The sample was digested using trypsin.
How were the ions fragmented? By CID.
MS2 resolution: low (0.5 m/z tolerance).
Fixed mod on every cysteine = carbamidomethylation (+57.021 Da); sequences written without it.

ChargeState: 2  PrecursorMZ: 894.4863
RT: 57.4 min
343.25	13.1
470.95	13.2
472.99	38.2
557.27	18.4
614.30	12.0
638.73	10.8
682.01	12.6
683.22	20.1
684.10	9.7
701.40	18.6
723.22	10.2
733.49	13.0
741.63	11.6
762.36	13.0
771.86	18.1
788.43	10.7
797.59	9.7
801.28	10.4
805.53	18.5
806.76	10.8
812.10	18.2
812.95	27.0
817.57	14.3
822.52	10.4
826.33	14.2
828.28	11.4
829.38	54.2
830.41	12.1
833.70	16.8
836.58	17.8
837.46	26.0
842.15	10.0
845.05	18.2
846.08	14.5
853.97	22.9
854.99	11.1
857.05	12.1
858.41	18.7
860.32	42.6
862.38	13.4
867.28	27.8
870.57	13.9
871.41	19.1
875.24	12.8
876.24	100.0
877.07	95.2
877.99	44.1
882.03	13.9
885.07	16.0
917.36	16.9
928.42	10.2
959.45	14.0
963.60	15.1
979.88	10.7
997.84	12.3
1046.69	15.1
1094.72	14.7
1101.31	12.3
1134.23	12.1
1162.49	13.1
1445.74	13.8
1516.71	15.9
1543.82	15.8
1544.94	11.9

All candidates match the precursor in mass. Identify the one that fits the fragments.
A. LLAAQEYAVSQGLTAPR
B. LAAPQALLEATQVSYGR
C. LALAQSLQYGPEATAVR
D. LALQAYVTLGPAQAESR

A (LLAAQEYAVSQGLTAPR).

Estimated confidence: 99%
Matched peaks: 343.25 y3, 557.27 y5, 614.30 y6, 829.38 y8, 830.41 y8 isotope, 860.32 b8, 928.42 y9, 959.45 b9, 1162.49 y11, 1445.74 b14, 1516.71 b15